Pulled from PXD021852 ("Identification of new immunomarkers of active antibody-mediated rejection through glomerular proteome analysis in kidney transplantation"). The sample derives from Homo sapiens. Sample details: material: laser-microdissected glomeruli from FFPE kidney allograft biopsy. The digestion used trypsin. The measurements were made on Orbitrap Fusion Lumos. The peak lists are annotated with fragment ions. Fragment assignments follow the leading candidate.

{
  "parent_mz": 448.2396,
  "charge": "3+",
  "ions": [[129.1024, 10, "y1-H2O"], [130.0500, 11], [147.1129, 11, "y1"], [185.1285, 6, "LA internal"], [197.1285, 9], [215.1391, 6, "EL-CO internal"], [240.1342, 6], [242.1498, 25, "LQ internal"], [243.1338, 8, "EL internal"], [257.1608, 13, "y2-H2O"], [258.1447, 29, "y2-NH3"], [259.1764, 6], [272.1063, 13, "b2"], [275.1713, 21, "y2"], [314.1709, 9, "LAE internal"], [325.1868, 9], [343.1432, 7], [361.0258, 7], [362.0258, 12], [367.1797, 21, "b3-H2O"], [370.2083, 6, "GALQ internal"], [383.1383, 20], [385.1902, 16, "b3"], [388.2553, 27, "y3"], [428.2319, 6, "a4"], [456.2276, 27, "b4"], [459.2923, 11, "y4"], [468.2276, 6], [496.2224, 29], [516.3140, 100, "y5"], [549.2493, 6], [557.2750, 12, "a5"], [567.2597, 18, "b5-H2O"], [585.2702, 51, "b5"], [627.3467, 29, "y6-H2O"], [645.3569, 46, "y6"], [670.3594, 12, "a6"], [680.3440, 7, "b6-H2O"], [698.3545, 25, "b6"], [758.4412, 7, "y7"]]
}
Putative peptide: C(pyrocam)KLAELEGALQK (medium, 75%)
Precursor neutral mass: 1341.697 Da